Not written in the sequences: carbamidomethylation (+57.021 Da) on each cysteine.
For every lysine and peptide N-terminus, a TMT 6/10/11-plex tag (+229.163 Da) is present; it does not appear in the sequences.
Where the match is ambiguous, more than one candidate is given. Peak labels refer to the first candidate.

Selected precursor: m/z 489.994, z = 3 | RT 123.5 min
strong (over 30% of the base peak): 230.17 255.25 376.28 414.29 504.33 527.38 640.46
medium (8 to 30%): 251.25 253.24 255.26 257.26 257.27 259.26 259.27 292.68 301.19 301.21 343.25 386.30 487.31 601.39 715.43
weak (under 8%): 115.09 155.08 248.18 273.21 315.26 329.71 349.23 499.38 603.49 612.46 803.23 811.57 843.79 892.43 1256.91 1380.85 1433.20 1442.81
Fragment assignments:
376.28: y1
504.33: y2
601.39: y3
301.19: y3 2+
329.71: y4 2+
715.43: y5
301.21: b1
414.29: b2
527.38: b3
640.46: b4
487.31: y2-NH3
292.68: y3-NH3 2+
273.21: a1
386.30: a2
499.38: a3
612.46: a4
155.08: int(GP)
230.17: whole tag
Peptide: AIILIGGPQK
Confidence in the match: high
Modifications: only the fixed ones | Formula: C63[13C]8H124N14[15N]2O16 | Explained intensity: 65% | Backbone bonds with an ion: 9 of 9 | Source protein: GDP-mannose pyrophosphorylase Aa (A0A3Q2FJ86) | Observed mass: 1466.960 Da | Order not fixed by the main ion series: none

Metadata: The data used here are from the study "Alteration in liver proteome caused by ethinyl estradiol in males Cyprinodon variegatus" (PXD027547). Sample source (organism): Cyprinodon variegatus. Sample conditions: run type: fraction series; material: liver; sex: male; TMT mix: 5 ethinyl estradiol 100 ng/L pools and 5 solvent control (DMSO) pools; time: 7 days exposure. Proteins were proteolysed with trypsin. Mass spectrometer used: LTQ Orbitrap Elite.